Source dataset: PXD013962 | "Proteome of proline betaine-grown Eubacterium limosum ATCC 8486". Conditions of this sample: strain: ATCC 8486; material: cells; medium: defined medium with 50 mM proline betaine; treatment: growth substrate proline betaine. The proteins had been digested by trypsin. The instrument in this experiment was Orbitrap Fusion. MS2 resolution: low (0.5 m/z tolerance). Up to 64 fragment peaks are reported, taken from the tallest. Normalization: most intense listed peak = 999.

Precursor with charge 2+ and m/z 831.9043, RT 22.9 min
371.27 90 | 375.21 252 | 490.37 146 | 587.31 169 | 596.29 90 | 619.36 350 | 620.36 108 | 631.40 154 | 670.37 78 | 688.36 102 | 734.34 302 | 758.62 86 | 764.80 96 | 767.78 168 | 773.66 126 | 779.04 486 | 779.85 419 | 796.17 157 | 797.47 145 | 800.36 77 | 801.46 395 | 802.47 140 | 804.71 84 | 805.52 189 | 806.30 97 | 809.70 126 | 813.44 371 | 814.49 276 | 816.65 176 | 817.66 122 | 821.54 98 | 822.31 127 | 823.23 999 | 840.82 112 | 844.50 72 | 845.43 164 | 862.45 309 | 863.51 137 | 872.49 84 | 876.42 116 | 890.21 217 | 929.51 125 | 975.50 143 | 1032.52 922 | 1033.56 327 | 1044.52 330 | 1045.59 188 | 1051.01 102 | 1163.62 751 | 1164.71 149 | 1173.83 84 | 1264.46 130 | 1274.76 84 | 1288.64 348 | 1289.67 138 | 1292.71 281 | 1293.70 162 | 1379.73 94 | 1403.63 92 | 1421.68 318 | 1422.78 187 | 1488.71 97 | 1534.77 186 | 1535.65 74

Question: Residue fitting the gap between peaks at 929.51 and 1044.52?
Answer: Gap 115.01: aspartate (D), residue mass 115.03.

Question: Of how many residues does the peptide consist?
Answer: The peptide is 14 residues long.

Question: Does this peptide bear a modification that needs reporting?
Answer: None.

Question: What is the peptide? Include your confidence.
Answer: KLEEMGIQDEDTVR
Conf.: 99%

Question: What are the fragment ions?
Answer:
  371.27 b3
  375.21 y3
  490.37 y4
  587.31 b10^2+
  619.36 y5
  620.36 y5 iso1
  631.40 b5
  670.37 b6-H2O
  688.36 b6
  734.34 y6
  801.46 b7
  802.47 b7 iso1
  823.23 parent-H2O^2+
  844.50 y7-H2O
  845.43 y7-NH3
  862.45 y7
  863.51 y7 iso1
  929.51 b8
  975.50 y8
  1032.52 y9
  1033.56 y9 iso1
  1044.52 b9
  1045.59 b9 iso1
  1163.62 y10
  1164.71 y10 iso1
  1288.64 b11
  1289.67 b11 iso1
  1292.71 y11
  1293.70 y11 iso1
  1403.63 y12-H2O
  1421.68 y12
  1422.78 y12 iso1
  1488.71 b13
  1534.77 y13
  1535.65 y13 iso1

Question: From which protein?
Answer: GTPase Obg (obg, A0AAC9QW74), residues 403 to 416 (other genes whose proteins hold it: 1).

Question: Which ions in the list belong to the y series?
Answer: y3, y4, y5, y6, y7, y8, y9, y10, y11, y12 and y13.

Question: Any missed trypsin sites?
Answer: 1 missed, following K1.

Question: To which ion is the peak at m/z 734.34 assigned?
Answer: Identity of m/z 734.34: y6 - the last 6 residues (DEDTVR), charge 1+.